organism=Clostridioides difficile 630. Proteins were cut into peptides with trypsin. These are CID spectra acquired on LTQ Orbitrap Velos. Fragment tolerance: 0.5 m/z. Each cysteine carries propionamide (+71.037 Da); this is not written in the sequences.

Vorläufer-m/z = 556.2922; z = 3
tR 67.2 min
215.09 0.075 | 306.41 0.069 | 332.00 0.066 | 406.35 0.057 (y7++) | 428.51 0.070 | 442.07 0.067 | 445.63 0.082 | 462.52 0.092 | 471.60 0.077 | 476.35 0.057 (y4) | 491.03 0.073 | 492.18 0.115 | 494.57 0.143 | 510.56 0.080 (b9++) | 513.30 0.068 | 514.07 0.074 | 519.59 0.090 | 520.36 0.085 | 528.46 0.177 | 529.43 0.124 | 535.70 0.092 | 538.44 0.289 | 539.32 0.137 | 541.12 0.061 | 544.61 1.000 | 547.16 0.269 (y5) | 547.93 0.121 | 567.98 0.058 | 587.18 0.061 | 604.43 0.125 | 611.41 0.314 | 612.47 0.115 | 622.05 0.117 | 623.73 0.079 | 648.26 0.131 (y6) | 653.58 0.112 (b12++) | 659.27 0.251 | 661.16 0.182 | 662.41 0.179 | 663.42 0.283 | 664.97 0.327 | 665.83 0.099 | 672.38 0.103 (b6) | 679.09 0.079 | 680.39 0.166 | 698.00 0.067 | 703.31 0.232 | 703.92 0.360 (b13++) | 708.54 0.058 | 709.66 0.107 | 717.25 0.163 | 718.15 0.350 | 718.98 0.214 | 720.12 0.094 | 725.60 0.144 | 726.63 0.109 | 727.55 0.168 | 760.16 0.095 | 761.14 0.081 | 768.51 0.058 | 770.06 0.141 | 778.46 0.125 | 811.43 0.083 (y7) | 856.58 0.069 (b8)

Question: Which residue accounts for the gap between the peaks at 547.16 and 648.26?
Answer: Here the gap is 101.10, a match for threonine (T) with its residue mass of 101.05.

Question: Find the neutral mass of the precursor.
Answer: 1665.855 Da, i.e. (m/z − 1.00728) × 3.

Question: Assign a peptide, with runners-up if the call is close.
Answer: TNLIETIAYTANTNK
Estimated probability: 0.99